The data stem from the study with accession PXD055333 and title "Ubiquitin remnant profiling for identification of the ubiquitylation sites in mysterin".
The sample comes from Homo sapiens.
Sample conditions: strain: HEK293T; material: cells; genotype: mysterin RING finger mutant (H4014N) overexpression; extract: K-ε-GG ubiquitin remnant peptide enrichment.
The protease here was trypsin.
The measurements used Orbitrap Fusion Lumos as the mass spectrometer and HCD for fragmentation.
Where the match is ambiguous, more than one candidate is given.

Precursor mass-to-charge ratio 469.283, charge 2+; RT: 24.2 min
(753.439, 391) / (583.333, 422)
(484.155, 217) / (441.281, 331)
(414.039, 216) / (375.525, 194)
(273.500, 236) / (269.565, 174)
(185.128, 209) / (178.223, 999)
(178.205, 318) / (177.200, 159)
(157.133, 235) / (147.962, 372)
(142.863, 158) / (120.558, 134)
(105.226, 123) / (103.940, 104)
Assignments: 583.333: y4, 753.439: y6 +GL, 185.128: b2 +AL, 157.133: a2
Top candidate: ALGLHGK[GG]K
Estimated probability: 0.60
Close rivals: ALGLHGKK[GG] 0.25
Species: Homo sapiens; Neutral mass: 936.551 Da